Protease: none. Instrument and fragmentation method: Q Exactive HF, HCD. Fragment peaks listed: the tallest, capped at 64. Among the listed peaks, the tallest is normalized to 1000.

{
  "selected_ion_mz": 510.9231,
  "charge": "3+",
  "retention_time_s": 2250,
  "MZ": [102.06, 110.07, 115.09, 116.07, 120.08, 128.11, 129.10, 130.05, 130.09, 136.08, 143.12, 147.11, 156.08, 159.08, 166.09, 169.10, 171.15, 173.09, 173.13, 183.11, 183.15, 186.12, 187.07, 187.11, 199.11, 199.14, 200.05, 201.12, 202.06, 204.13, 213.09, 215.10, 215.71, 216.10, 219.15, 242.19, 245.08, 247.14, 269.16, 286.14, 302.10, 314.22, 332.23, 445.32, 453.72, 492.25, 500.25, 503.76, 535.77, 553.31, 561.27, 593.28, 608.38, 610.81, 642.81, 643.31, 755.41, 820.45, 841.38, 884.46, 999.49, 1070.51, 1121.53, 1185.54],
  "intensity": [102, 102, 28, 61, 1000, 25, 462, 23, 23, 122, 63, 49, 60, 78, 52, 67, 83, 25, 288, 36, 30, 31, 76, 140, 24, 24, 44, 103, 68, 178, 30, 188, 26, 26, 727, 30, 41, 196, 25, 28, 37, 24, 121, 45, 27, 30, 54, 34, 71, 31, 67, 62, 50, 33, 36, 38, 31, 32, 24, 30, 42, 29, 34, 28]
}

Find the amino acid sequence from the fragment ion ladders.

In neutral form, the 3+ precursor at m/z 510.9231 has a mass of 1529.747 Da.

y-ion series, C-terminus onward, starting at 19.018 (water plus a proton):
y1 147.11: +128.09 = K
y2 204.13: +57.02 = G
y3 332.23: +128.10 = K
y4 445.32: +113.09 = L/I
y5 608.38: +163.06 = Y
y6 755.41: +147.03 = M(+15.99)
y7 884.46: +129.05 = E
y8 999.49: +115.03 = D
y9 1070.51: +71.02 = A
y10 1185.54: +115.03 = D
The last y ion falls 345.21 short of MH+, which corresponds to a gap, left open

These steps get as far as [345.21]DADEM[+15.9949]YLKGK, leaving the gaps open. Any L could be I.

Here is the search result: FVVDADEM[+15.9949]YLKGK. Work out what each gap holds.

FVV weighs 345.205, for the gap of 345.21.
Its calculated mass is 1529.744 Da, and the precursor gives 1529.747.

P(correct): 99%
Annotated peaks: y1 = 147.11; y2 = 204.13; y3 = 332.23; y4 = 445.32; y5 = 608.38; y6 = 755.41; y7 = 884.46; y8 = 999.49; y8^2 = 500.25; y9 = 1070.51; y9^2 = 535.77; y10 = 1185.54; y10^2 = 593.28; y11^2 = 642.81; b2 = 247.14; y1-18 = 129.10; y1-17 = 130.09; y2-18 = 186.12; y2-17 = 187.11; y3-18 = 314.22; y7-64 = 820.45; y9-64^2 = 503.76; y11-64^2 = 610.81; a2 = 219.15; int(DA-28) = 159.08; int(VV-28) = 171.15; int(DA) = 187.07; int(VV) = 199.14; int(VD) = 215.10; int(LK) = 242.19; int(DE) = 245.08; int(VDA) = 286.14; int(DAD) = 302.10; imm. E = 102.06; imm. F = 120.08; imm. Y = 136.08; y11^2 13C = 643.31